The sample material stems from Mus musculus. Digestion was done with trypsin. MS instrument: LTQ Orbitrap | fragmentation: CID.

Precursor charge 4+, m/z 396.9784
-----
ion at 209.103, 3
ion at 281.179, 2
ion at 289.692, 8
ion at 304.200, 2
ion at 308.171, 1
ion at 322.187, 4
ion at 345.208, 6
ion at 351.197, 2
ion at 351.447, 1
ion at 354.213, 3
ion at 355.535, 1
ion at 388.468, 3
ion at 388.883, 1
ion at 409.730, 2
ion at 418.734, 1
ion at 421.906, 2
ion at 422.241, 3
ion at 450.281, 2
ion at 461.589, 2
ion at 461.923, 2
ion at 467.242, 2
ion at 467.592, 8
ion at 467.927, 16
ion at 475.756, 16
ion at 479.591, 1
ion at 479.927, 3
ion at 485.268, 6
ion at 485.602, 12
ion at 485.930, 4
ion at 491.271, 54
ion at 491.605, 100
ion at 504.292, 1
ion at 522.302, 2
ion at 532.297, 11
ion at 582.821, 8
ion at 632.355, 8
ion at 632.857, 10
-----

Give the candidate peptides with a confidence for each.
1. IAHVTLNEEKKFR - 0.99

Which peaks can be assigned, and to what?
450.281: y3
289.692: y4++
354.213: y5++
418.734: y6++
475.756: y7++
532.297: y8++
582.821: y9++
388.883: y9+++
467.592: y11+++
491.271: y12+++
322.187: b3
522.302: b5
632.355: b11++
421.906: b11+++
281.179: y4-NH3++
345.208: y5-H2O++
409.730: y6-H2O++
467.242: y7-NH3++
504.292: b5-H2O
209.103: internal-AH
308.171: internal-AHV
422.241: b11+++ isotope
632.857: b11++ isotope

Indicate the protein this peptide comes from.
Meprin A subunit alpha (Mep1a, P28825), residues 389 to 401.

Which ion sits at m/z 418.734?
At m/z 418.734 the ion is y6++, which denotes the last 6 residues (EEKKFR), charge 2+.

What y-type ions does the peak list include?
y3, y4, y5, y6, y7, y8, y9, y11 and y12.

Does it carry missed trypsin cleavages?
missed=2; after K10 and K11.